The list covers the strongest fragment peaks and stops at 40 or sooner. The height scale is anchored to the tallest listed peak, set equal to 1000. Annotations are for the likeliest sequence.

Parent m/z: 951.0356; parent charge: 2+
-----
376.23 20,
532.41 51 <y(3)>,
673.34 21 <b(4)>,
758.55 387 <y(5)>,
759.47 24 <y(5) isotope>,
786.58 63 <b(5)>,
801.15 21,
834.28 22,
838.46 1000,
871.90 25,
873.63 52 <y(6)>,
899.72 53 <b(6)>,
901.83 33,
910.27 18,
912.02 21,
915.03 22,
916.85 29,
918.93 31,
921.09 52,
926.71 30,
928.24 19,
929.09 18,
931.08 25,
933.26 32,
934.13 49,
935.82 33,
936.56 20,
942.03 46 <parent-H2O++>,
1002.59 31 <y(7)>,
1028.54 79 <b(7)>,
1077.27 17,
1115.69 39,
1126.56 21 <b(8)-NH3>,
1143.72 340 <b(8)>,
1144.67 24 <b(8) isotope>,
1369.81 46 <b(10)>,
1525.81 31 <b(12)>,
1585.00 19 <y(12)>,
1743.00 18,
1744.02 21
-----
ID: [TMT6plex]-SLENLLEDPEGVK[TMT6plex]
Reliability: confident
Calculated mass: 1900.0559 Da
Mass error: +0.4 ppm
Matched intensity: 44%
From protein: Regulator of G-protein signaling 10 (RGS10, O43665)
Position in protein: 41-53
Protein's organism: Homo sapiens
Peptide ends: one end was not made by the enzyme
Order taken from the database: L2-N4, P9-E10, G11-V12

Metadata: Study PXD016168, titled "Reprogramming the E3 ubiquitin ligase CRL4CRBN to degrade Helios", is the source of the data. The sample was obtained from Homo sapiens. Sample details: run type: fraction series; strain: Jurkat; material: cells; health: T-cell acute lymphoblastic leukemia cell line; time: 4 hours; tmt channels: vehicle (DMSO) x3, ALV1 1 µM, ALV2 1 µM; fraction: 21. Proteins were subjected to digestion with trypsin. MS/MS on Orbitrap Fusion Lumos, fragmentation by CID. MS2 resolution: low (0.5 m/z tolerance).